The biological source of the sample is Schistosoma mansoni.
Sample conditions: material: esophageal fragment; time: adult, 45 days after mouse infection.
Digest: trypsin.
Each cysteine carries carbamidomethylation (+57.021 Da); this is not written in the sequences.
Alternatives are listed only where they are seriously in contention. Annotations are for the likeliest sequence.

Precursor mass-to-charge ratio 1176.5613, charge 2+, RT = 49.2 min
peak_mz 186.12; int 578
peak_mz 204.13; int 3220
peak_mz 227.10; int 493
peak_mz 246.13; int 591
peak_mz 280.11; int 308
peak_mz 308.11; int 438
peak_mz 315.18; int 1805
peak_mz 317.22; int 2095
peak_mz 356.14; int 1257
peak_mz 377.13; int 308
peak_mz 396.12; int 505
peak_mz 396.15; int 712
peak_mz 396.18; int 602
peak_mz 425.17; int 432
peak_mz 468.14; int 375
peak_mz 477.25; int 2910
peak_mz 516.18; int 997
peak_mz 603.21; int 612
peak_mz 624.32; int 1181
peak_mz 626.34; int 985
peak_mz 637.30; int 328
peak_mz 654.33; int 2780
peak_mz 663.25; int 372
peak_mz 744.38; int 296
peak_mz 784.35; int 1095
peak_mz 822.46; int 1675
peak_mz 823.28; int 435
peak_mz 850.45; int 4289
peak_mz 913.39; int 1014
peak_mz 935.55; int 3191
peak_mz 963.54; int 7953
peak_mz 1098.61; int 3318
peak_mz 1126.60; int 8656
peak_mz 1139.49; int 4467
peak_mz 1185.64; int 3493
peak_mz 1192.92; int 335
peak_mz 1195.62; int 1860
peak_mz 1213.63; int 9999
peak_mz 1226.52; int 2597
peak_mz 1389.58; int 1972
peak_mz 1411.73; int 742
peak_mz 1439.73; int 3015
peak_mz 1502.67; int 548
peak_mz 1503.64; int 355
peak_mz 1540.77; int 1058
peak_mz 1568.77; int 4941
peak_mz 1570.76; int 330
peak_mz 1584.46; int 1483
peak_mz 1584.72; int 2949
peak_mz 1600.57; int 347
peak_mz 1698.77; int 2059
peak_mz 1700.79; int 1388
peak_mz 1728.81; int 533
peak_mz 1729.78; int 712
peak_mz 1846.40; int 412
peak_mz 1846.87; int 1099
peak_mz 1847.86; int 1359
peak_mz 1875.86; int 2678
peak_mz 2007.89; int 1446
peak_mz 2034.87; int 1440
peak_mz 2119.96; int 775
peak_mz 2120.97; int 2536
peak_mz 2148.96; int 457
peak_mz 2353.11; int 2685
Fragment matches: 204.13 (y2 +GK); 317.22 (y3 +I); 477.25 (y4 +C); 624.32 (y5 +F); 784.35 (y6 +C); 913.39 (y7 +E); 1139.49 (y9 +PE); 1226.52 (y10 +S); 1389.58 (y11 +Y); 1502.67 (y12 +I); 315.18 (b3 +TGR); 654.33 (b6 +PNQ); 850.45 (b8 +PV); 963.54 (b9 +I); 1126.60 (b10 +Y); 1213.63 (b11 +S); 1439.73 (b13 +PE); 1568.77 (b14 +E); 1728.81 (b15 +C); 1875.86 (b16 +F); 2148.96 (b18 +CI); 186.12 (y2-H2O); 1584.72 (y13-NH3); 637.30 (b6-NH3); 1195.62 (b11-H2O); 626.34 (a6); 822.46 (a8); 935.55 (a9); 1098.61 (a10); 1185.64 (a11); 1411.73 (a13); 1540.77 (a14); 227.10 (PE internal); 280.11 (CF-CO internal); 308.11 (CF internal); 356.14 (PEE internal); 468.14 (CFC internal); 516.18 (PEEC internal); 663.25 (PEECF internal); 823.28 (PEECFC internal)
Candidate sequences:
  TGRPNQPVIYSPEECFCIGK [very strong]
Mods: only the fixed ones
Elemental formula: C102H158N28O32S2
Calculated mass: 2351.1038 Da
Mass error: +1.8 ppm
Bond coverage: 12 of 19
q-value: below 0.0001
Neutral mass: 2351.108 Da